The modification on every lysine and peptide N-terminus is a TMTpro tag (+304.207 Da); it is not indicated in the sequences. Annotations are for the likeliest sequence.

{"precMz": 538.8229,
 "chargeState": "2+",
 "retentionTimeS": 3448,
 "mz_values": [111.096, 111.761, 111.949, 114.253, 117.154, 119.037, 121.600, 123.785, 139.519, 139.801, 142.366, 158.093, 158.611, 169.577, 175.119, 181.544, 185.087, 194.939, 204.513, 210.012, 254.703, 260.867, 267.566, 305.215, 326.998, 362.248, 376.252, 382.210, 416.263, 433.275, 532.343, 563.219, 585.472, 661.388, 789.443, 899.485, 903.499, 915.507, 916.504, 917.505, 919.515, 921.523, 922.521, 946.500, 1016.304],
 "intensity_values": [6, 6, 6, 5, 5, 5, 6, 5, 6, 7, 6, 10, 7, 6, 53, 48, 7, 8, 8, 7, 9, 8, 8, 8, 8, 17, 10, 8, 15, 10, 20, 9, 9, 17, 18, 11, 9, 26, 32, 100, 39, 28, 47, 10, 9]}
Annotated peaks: 175.119 y1 +R, 416.263 y3 +QL, 376.252 b1 +A, 433.275 b2 +G, 532.343 b3 +V, 661.388 b4 +E, 789.443 b5 +Q, 158.093 y1-NH3, 305.215 whole tag
Candidate sequences:
1. AGVEQLR (0.95)
Modified residues: only the fixed ones; Calculated mass: 1075.6310 Da; Mass error: +0.2 ppm; Matched intensity: 23%; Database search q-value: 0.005; Source protein: Phosphatidylglycerophosphatase and protein-tyrosine phosphatase 1 (Ptpmt1, Q66GT5); Protein positions: 90-96; Protein's organism: Mus musculus

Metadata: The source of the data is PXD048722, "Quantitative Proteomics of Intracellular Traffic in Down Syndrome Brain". Sample from Mus musculus. Experimental condition: strain: Ts65Dn x B6C3F1 offspring; material: cerebral cortex synaptic fraction; extract: Triton-insoluble synaptic fraction. Protease used: trypsin. The data come from Orbitrap Fusion.